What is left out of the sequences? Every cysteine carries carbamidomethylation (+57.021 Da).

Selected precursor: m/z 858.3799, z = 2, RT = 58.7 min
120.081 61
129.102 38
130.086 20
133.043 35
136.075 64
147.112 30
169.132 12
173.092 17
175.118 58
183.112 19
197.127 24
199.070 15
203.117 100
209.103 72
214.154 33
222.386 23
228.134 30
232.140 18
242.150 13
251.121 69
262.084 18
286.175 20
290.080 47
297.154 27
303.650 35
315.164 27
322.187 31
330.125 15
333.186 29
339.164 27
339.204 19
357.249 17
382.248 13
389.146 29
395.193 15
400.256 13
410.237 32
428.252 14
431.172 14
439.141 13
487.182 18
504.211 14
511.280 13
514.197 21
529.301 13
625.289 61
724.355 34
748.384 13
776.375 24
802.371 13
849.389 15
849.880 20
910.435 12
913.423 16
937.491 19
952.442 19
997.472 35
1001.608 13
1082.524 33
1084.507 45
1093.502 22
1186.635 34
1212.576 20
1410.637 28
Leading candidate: QLDM[Oxidation]QSSWVYETGR 0.90
Mods: oxidation on M4
Cleavages seen: 10 of 13
Organism: Homo sapiens
Neutral mass: 1714.745 Da
Order not fixed by the main ion series: Q1-L2, D3-M4, Y10-E11
Explained peaks:
imm(Y): 136.075
y5+: 625.289
y1+: 175.118
y9+: 1084.507
y8+: 997.472
y6+: 724.355
a2+: 214.154
y3+: 333.186
b3-H2O+: 339.164
precursor-NH3++: 849.880
y10+: 1212.576
y2+: 232.140
b4-NH3+: 487.182
precursor-H2O++: 849.389
b4+: 504.211
b2+: 242.150
y7+: 910.435

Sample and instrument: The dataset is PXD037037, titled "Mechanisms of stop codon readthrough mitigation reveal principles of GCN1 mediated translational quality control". Species in the dataset: Caenorhabditis elegans and Homo sapiens. The proteins had been digested by trypsin. The spectra come from Q Exactive HF, and fragmentation was by HCD.